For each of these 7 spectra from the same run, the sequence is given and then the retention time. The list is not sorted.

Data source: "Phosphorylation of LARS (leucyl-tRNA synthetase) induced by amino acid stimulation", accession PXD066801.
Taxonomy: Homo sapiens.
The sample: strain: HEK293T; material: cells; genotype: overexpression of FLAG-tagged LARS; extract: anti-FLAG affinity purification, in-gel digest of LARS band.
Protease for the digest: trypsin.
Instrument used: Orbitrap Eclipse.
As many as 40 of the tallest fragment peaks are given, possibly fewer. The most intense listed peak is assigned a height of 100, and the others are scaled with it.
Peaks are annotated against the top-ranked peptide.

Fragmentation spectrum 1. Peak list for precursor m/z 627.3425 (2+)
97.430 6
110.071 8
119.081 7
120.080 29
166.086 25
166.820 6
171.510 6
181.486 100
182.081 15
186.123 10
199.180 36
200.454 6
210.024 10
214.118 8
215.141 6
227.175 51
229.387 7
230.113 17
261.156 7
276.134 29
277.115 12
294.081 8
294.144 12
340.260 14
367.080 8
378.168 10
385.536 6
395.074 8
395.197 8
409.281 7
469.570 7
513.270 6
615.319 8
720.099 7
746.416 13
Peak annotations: 120.08 [Imm-F] | 166.09 [y1] | 199.18 [a2] | 227.18 [b2] | 230.11 [int. TQ] | 276.13 [y2-H2O] | 277.12 [y2-NH3] | 294.14 [y2] | 340.26 [b3] | 378.17 [y3-NH3] | 395.20 [y3] | 746.42 [b7]
Hits:
- LLLFGDSITQF 0.99
RT (min): 136.7

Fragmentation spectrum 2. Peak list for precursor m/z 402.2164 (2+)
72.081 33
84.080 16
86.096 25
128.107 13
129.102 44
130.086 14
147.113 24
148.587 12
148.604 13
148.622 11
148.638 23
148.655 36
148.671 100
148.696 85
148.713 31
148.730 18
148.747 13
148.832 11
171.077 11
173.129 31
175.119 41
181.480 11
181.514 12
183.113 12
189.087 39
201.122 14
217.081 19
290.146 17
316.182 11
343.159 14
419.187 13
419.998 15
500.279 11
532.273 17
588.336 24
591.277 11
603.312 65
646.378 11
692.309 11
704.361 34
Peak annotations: 72.08 [Imm-V] | 86.10 [Imm-L/I] | 173.13 [a2] | 175.12 [y1] | 183.11 [b2-H2O] | 201.12 [b2] | 290.15 [y2] | 419.19 [y3] | 532.27 [y4] | 603.31 [y5] | 704.36 [y6]
Hits:
- VTAIEDR 0.99
RT (min): 15.5

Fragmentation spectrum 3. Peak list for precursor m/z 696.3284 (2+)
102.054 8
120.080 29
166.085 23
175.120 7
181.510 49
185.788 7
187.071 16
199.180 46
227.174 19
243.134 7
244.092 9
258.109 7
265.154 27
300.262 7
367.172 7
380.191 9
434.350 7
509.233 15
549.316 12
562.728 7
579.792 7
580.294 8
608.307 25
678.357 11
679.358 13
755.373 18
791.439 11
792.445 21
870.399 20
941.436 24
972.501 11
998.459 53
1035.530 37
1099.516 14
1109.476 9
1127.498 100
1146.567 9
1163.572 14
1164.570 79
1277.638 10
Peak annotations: 102.05 [Imm-E] | 120.08 [Imm-F] | 166.09 [y1] | 187.07 [int. DA] | 243.13 [b2] | 244.09 [int. DAG] | 258.11 [int. AGE] | 265.15 [y2] | 380.19 [b3] | 509.23 [b4] | 608.31 [b5] | 755.37 [b6] | 870.40 [b7] | 941.44 [b8] | 998.46 [b9] | 1127.50 [b10]
Hits:
- LEHEVFDAGEVF 0.99
RT (min): 94.3

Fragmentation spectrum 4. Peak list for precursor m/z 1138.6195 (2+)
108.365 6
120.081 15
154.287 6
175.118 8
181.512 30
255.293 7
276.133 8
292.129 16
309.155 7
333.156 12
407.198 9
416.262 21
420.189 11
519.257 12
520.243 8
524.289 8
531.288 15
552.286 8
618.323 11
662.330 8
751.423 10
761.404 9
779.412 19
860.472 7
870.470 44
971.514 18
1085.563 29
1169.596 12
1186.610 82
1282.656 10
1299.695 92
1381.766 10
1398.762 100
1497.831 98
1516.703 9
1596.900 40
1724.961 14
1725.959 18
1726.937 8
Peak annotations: 120.08 [Imm-F] | 175.12 [y1] | 276.13 [int. FQ] | 292.13 [int. SGF] | 333.16 [int. GFQ] | 416.26 [y3] | 420.19 [int. SGFQ] | 524.29 [a5] | 531.29 [y4] | 552.29 [b5] | 662.33 [b6-H2O] | 761.40 [b7-H2O] | 779.41 [b7] | 860.47 [b8-H2O] | 870.47 [y7] | 971.51 [y8] | 1085.56 [y9] | 1186.61 [y10] | 1282.66 [y11-NH3] | 1299.70 [y11] | 1398.76 [y12] | 1497.83 [y13] | 1596.90 [y14] | 1724.96 [y15] | 1725.96 [y15 13C]
Hits:
- FLSGFQVVVLTNTPLEDQLR 0.99
RT (min): 128.1

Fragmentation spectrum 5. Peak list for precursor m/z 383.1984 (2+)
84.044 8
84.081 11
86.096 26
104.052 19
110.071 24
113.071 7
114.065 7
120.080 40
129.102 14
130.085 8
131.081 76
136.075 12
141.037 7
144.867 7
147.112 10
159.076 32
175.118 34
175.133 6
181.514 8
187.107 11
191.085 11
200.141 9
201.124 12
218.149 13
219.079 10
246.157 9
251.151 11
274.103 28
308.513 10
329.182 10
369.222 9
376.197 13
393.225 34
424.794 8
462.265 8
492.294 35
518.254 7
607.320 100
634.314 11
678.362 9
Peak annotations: 120.08 [Imm-F] | 131.08 [a2] | 159.08 [b2] | 175.12 [y1] | 246.16 [y2] | 274.10 [b3] | 376.20 [y3-NH3] | 393.23 [y3] | 492.29 [y4] | 607.32 [y5] | 678.36 [y6]
Hits:
- SADVFAR 0.99
RT (min): 27.9

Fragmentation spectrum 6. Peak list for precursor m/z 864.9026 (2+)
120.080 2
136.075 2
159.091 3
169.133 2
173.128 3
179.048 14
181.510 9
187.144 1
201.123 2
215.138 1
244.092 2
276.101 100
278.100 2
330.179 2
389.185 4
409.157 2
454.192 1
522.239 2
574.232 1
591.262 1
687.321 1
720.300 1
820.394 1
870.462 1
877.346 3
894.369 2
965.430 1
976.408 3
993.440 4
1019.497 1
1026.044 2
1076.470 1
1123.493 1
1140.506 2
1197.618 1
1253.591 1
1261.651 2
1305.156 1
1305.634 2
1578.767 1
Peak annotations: 120.08 [Imm-F] | 136.08 [Imm-Y] | 173.13 [int. LS-CO] | 179.05 [y1] | 201.12 [int. LS] | 244.09 [int. EN] | 276.10 [y2] | 389.19 [y3] | 409.16 [b4] | 522.24 [b5] | 877.35 [b8-NH3] | 894.37 [b8] | 976.41 [b9-NH3] | 993.44 [b9] | 1123.49 [b10-NH3] | 1140.51 [b10] | 1253.59 [b11]
Hits:
- GMYGIENEVFLSLPC[Carbamidomethyl] 0.99
RT (min): 133.4

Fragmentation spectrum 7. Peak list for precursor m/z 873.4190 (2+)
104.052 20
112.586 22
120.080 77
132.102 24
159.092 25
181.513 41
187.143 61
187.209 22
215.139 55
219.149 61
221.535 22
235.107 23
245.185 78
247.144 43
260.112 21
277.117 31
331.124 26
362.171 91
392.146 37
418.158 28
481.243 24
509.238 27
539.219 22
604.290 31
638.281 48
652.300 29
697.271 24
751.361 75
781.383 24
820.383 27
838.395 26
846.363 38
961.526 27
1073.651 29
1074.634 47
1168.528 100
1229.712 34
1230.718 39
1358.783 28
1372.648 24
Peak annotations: 104.05 [Imm-M] | 120.08 [Imm-F] | 132.10 [y1] | 187.14 [int. TL-CO] | 215.14 [int. TL] | 219.15 [a2] | 245.19 [y2] | 247.14 [b2] | 277.12 [int. FE] | 331.12 [int. SQD] | 362.17 [b3] | 392.15 [int. DFE] | 418.16 [int. SSQD] | 481.24 [a4] | 509.24 [b4] | 638.28 [b5] | 751.36 [b6] | 820.38 [b7-H2O] | 838.40 [b7] | 1168.53 [b10]
Hits:
- VFDFELSSQDMTTLL 0.99
RT (min): 138.5